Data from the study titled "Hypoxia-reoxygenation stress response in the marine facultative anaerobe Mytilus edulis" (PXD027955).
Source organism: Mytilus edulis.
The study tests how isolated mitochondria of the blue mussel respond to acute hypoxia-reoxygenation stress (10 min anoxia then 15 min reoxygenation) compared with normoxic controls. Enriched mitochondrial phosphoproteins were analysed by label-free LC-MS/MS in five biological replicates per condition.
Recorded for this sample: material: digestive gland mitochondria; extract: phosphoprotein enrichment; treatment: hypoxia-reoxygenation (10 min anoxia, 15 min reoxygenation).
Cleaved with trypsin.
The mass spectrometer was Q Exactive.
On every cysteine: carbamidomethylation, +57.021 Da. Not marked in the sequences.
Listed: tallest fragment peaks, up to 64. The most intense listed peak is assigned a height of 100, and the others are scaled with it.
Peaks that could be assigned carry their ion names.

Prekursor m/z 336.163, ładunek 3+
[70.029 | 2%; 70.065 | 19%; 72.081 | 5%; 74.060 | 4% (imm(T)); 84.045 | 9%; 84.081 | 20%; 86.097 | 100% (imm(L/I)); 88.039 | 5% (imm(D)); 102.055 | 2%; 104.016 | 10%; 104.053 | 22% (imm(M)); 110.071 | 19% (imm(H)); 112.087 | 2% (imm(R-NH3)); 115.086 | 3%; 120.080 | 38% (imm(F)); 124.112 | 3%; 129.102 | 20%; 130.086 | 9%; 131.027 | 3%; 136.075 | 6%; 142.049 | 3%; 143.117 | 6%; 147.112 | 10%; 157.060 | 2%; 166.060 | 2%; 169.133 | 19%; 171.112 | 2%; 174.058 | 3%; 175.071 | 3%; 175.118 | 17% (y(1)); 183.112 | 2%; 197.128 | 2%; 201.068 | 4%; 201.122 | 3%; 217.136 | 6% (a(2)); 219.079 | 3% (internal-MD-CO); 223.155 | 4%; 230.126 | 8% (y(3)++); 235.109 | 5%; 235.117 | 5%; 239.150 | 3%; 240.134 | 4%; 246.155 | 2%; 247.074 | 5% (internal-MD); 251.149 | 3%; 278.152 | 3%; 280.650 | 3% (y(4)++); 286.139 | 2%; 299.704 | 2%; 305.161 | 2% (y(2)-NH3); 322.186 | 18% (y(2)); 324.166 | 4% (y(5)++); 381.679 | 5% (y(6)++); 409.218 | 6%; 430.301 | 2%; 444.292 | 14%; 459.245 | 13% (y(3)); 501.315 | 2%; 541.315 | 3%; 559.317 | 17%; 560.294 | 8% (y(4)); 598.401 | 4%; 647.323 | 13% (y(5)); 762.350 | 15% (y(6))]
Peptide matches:
1) LMDSTHFR (confidence 0.99)
PTMs: none | Measured neutral mass: 1005.467 Da | Residues whose order the peaks leave open: L1-M2